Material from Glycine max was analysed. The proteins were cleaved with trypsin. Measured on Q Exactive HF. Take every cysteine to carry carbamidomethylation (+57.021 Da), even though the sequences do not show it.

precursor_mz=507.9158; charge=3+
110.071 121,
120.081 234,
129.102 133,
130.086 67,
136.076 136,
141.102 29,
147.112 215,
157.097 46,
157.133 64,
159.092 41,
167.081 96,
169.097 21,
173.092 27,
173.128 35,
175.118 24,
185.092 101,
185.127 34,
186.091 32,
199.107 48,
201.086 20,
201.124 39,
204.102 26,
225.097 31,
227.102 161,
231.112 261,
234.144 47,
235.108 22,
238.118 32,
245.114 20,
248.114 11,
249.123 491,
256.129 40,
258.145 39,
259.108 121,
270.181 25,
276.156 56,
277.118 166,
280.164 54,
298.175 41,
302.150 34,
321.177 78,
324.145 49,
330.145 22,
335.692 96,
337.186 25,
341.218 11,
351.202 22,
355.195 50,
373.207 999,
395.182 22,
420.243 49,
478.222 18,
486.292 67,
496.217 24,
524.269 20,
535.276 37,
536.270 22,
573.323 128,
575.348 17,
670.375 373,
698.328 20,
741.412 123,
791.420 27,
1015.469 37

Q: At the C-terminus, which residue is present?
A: Lysine [K].

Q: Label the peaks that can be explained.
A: {"y1 +K": 147.112, "y2 +S": 234.144, "y3 +S": 321.177, "y4 +V": 420.243, "y5 +D": 535.276, "y6 +Y": 698.328, "b2 +LA": 185.127, "y1-H2O": 129.102, "y1-NH3": 130.086, "a2": 157.133, "H immonium": 110.071, "Y immonium": 136.076, "W immonium": 159.092}

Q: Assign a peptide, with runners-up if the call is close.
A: LAWHSAGTYDVSSK [very high]

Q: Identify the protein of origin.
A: L-ascorbate peroxidase (apx2, Q76LA6), residues 39 to 52; the same sequence is also encoded elsewhere (other genes: 2).

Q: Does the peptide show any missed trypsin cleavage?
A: No missed sites.

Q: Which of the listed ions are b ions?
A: b2.

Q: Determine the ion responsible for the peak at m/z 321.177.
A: m/z 321.177 is identified as y3, representing the last 3 residues (SSK), charge 1+.